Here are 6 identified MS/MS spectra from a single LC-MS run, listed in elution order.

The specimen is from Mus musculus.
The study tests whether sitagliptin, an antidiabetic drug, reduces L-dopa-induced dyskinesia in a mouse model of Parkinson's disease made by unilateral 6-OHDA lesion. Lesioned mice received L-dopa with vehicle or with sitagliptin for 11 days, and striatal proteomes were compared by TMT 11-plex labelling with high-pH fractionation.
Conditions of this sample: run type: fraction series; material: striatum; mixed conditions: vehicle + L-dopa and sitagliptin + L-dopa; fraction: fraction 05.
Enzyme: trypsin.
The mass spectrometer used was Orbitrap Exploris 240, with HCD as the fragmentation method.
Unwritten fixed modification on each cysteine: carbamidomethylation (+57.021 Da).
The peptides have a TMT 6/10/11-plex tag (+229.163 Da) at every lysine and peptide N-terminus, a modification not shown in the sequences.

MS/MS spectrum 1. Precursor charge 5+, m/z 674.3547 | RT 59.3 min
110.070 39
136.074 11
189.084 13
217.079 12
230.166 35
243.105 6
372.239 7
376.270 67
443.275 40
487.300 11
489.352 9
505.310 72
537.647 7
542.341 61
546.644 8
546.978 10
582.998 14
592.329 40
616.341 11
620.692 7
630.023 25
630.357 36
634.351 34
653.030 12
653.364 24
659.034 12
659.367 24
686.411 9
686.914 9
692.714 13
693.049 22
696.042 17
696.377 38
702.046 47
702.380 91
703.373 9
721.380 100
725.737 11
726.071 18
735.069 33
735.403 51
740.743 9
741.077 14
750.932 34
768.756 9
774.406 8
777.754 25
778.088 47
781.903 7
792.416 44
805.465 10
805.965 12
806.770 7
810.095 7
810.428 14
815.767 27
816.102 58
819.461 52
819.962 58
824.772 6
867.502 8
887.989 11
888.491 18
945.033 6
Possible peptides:
  AAAVPVEFKEHHLSEVQNMASEEK (confidence 0.99)
Peak assignments:
* 110.07 = imm H
* 189.08 = int SE-CO
* 217.08 = int SE
* 230.17 = tag ion
* 243.11 = int QN
* 372.24 = b2
* 376.27 = y1
* 443.28 = b3
* 487.30 = y2-H2O
* 505.31 = y2
* 542.34 = b4
* 546.64 = b11+++
* 546.98 = b11+++ isotope
* 592.33 = b12+++
* 616.34 = y3-H2O
* 630.02 = b13+++
* 630.36 = b13+++ isotope
* 634.35 = y3
* 659.03 = b14+++
* 659.37 = b14+++ isotope
* 686.41 = b9++
* 686.91 = b9++ isotope
* 702.05 = b15+++
* 702.38 = b15+++ isotope
* 703.37 = y4-H2O
* 721.38 = y4
* 735.07 = b16+++
* 735.40 = b16+++ isotope
* 750.93 = b10++
* 774.41 = y5-H2O
* 777.75 = b17+++
* 778.09 = b17+++ isotope
* 792.42 = y5
* 815.77 = b18+++
* 816.10 = b18+++ isotope
* 819.46 = b11++
* 819.96 = b11++ isotope
* 867.50 = b7
* 887.99 = b12++
* 888.49 = b12++ isotope

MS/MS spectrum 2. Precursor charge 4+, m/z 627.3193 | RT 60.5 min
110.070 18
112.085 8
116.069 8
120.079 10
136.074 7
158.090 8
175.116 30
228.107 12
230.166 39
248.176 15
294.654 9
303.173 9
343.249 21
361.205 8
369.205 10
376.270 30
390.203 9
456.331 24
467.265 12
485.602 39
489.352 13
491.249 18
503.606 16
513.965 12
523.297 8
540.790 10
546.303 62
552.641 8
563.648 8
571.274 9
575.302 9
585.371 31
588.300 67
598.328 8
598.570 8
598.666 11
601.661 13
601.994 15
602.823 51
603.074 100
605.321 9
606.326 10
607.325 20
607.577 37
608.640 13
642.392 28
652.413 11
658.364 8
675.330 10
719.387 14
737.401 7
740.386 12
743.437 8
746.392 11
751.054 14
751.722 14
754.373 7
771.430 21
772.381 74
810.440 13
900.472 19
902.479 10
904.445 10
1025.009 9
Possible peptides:
  LHEQLTESEQAAQCYIK (confidence 0.90)
Peak assignments:
* 110.07 = imm H
* 136.07 = imm Y
* 230.17 = tag ion
* 343.25 = b1
* 369.21 = b4++
* 376.27 = y1
* 467.27 = b6-H2O++
* 489.35 = y2
* 540.79 = b7++
* 575.30 = b8-H2O++
* 652.41 = y3
* 719.39 = b4-H2O
* 737.40 = b4

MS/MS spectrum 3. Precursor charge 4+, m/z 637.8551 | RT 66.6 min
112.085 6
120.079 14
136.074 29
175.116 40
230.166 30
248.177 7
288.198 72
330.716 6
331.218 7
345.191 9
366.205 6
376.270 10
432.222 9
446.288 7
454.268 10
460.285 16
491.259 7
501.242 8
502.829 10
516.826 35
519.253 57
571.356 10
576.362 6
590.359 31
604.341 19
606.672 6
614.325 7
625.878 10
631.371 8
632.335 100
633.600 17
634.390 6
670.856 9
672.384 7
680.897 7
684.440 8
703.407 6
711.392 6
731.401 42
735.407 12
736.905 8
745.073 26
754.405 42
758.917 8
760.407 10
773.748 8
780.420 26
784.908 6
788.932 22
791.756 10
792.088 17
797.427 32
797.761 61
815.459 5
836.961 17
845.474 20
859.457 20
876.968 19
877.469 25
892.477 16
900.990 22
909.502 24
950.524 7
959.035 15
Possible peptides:
  DSSLVQLSESKRELTELR (confidence 0.99)
Peak assignments:
* 112.09 = imm R-NH3
* 175.12 = y1
* 230.17 = tag ion
* 288.20 = y2
* 345.19 = b1
* 432.22 = b2
* 454.27 = y9+++
* 491.26 = a3
* 501.24 = b3-H2O
* 519.25 = b3
* 604.34 = a4
* 606.67 = y13+++
* 614.33 = b4-H2O
* 631.37 = y5
* 632.34 = b4
* 633.60 = parent-NH3++++
* 672.38 = y9-NH3++
* 680.90 = y9++
* 703.41 = a5
* 711.39 = b15+++
* 731.40 = b5
* 735.41 = y17+++
* 736.91 = y10-NH3++
* 754.41 = b16+++
* 760.41 = y6
* 780.42 = y11-NH3++
* 788.93 = y11++
* 836.96 = y12-NH3++
* 845.47 = y12++
* 859.46 = b6
* 900.99 = y13-NH3++
* 909.50 = y13++
* 959.04 = y14++

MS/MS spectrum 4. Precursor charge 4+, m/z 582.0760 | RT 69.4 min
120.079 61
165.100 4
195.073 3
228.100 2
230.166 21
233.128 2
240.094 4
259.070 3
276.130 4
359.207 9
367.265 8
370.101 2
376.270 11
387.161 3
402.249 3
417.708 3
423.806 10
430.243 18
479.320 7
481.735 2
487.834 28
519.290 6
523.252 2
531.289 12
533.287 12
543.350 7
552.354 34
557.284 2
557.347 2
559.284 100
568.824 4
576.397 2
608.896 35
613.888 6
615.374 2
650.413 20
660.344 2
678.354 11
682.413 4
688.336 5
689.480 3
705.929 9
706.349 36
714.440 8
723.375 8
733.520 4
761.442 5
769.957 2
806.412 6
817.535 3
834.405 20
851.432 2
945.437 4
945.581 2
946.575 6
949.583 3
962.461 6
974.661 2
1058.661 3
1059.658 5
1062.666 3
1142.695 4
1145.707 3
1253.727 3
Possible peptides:
  EAEFQQM[Oxidation]LEQLKK (confidence 0.99)
Peak assignments:
* 120.08 = imm F
* 230.17 = tag ion
* 276.13 = int FQ
* 359.21 = b1
* 367.27 = y2++
* 376.27 = y1
* 402.25 = a2
* 423.81 = y3++
* 430.24 = b2
* 479.32 = y4-NH3++
* 487.83 = y4++
* 531.29 = a3
* 543.35 = y5-H2O++
* 552.35 = y5++
* 559.28 = b3
* 608.90 = y6++
* 650.41 = y7-CH4SO++
* 678.35 = a4
* 682.41 = y7++
* 688.34 = b4-H2O
* 706.35 = b4
* 733.52 = y2
* 806.41 = a5
* 834.41 = b5
* 945.44 = b6-NH3
* 962.46 = b6
* 974.66 = y4

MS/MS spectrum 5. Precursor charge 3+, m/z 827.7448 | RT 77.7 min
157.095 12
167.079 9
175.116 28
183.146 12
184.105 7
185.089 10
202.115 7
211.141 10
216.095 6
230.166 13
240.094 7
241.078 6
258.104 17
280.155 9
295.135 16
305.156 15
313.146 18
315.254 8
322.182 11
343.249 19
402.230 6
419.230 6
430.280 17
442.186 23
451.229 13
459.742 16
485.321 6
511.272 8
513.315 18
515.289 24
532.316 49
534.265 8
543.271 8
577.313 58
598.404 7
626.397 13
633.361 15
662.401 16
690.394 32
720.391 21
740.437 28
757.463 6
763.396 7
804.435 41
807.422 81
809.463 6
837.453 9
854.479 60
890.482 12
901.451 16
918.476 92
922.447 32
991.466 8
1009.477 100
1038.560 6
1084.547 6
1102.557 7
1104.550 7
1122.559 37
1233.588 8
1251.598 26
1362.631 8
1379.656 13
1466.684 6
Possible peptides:
  ISM[Oxidation]INNPSQEISDSSTPIFR (confidence 0.99)
Peak assignments:
* 157.10 = int PS-CO
* 167.08 = int PS-H2O
* 175.12 = y1
* 183.15 = int PI-CO
* 185.09 = int PS
* 211.14 = int PI
* 216.10 = int SQ
* 230.17 = tag ion
* 240.09 = int QE-H2O
* 258.10 = int QE
* 295.14 = int PSQ-H2O
* 305.16 = y2-NH3
* 313.15 = int PSQ
* 315.25 = a1
* 322.18 = y2
* 343.25 = b1
* 430.28 = b2
* 442.19 = int PSQE
* 513.32 = b3-CH4SO
* 515.29 = y4-NH3
* 532.32 = y4
* 577.31 = b3
* 626.40 = b4-CH4SO
* 633.36 = y5
* 662.40 = a4
* 690.39 = b4
* 720.39 = y6
* 740.44 = b5-CH4SO
* 804.44 = b5
* 807.42 = y7
* 854.48 = b6-CH4SO
* 890.48 = a6
* 901.45 = b6-NH3
* 918.48 = b6
* 922.45 = y8
* 991.47 = y9-H2O
* 1009.48 = y9
* 1038.56 = b8-CH4SO
* 1084.55 = b8-H2O
* 1102.56 = b8
* 1104.55 = y10-H2O
* 1122.56 = y10
* 1233.59 = y11-H2O
* 1251.60 = y11
* 1362.63 = y12-NH3
* 1379.66 = y12
* 1466.68 = y13

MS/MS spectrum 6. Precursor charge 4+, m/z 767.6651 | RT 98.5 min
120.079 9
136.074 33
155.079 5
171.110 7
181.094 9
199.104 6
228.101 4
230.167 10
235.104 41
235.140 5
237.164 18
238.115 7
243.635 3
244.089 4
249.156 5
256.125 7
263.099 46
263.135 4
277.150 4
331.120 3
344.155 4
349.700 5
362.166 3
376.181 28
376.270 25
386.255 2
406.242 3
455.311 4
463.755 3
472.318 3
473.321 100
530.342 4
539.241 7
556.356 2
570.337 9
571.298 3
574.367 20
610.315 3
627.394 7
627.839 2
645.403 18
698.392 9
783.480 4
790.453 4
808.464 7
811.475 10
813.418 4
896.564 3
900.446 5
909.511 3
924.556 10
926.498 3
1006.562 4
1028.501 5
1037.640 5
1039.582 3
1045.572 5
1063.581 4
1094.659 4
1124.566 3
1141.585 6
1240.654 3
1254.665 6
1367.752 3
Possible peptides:
  RPGEDDELLVKLDHEGVM[Oxidation]SPK (confidence 0.90)
Peak assignments:
* 237.16 = y2++
* 376.27 = y1
* 473.32 = y2
* 571.30 = b8++
* 627.84 = b9++
* 1028.50 = b7
* 1124.57 = b8-NH3
* 1141.59 = b8
* 1254.67 = b9